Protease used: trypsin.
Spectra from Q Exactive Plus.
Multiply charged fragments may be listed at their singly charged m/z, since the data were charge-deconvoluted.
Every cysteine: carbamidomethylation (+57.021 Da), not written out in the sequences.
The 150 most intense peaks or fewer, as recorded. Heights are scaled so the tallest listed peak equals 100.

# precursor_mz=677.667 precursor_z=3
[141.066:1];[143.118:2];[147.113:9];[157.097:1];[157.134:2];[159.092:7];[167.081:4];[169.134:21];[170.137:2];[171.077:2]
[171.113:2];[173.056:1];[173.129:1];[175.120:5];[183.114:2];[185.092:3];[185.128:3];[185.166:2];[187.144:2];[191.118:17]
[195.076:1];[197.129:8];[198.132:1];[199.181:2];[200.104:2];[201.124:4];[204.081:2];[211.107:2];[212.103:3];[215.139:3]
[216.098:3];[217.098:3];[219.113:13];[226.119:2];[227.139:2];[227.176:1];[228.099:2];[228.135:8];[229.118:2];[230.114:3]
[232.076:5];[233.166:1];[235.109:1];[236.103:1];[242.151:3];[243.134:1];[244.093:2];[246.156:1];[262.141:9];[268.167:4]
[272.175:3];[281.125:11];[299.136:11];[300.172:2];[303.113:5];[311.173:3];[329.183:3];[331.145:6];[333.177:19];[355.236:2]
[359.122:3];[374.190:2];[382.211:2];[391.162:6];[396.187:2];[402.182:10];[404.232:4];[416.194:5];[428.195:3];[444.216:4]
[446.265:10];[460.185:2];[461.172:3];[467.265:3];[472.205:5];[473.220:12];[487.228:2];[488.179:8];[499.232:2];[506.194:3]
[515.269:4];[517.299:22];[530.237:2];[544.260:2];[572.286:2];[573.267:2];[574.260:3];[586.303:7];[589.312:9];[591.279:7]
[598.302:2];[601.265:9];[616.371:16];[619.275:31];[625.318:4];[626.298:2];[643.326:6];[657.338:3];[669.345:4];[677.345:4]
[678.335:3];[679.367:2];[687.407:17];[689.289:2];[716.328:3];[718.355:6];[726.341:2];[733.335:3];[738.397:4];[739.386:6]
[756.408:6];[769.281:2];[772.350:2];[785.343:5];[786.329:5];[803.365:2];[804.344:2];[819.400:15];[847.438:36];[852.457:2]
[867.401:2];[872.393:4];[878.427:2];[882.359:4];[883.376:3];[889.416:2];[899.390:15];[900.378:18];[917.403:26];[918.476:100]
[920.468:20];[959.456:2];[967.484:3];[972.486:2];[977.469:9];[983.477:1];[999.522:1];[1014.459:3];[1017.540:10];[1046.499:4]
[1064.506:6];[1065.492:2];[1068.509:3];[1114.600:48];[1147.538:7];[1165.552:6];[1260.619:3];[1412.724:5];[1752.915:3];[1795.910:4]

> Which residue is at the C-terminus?
Lysine [K].

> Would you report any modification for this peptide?
None to report.

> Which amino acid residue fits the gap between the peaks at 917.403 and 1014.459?
The difference is 97.056, which corresponds to proline (P), residue mass 97.053.

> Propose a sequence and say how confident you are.
1. FAGDDLPSNPVACAVAIADK, probability 99%

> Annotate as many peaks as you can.
m/z 918.476: y9
m/z 1114.600: y11
m/z 847.438: y8
m/z 619.275: b6
m/z 917.403: b9
m/z 517.299: y5
m/z 169.134: internal-PV-CO
m/z 333.177: y3
m/z 900.378: b9-NH3
m/z 687.407: y7
m/z 191.118: a2
m/z 616.371: y6
m/z 899.390: b9-H2O
m/z 219.113: b2
m/z 299.136: internal-PSN
m/z 281.125: internal-PSN-H2O
m/z 446.265: y4
m/z 402.182: internal-VACA
m/z 1017.540: y10
m/z 601.265: b6-H2O
m/z 147.113: y1
m/z 262.141: y2
m/z 197.129: internal-PV
m/z 488.179: b5-H2O
m/z 591.279: a6
m/z 331.145: internal-VAC
m/z 391.162: b4
m/z 232.076: internal-AC
m/z 303.113: internal-ACA
m/z 1412.724: y14
m/z 785.343: b8-H2O
m/z 201.124: internal-DL-CO
m/z 268.167: internal-PVA
m/z 167.081: internal-PS-H2O
m/z 506.194: b5
m/z 212.103: internal-NP
m/z 185.092: internal-PS
m/z 716.328: b7
m/z 311.173: internal-NPV
m/z 185.128: internal-AI
m/z 1014.459: b10
m/z 242.151: internal-AVA
m/z 359.122: internal-AGDD
m/z 428.195: internal-PVAC
m/z 244.093: internal-AGD
m/z 300.172: y6-NH3++
m/z 803.365: b8
m/z 143.118: internal-VA-CO
m/z 598.302: internal-PVACAV
m/z 499.232: internal-PVACA
m/z 229.118: internal-DL
m/z 170.137: internal-PV-CO isotope
m/z 396.187: internal-PSNP
m/z 157.134: internal-AI-CO
m/z 171.113: internal-VA
m/z 204.081: internal-AC-CO
m/z 878.427: y17++
m/z 355.236: internal-AVAI
m/z 382.211: internal-NPVA
m/z 999.522: y10-H2O
m/z 157.097: internal-PS-CO
m/z 198.132: internal-PV isotope
m/z 173.056: internal-GD

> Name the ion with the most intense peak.
mz=918.476; ion=y9; description=the last 9 residues (ACAVAIADK), charge 1+

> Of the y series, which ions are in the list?
y1, y2, y3, y4, y5, y6, y7, y8, y9, y10, y11, y14 and y17.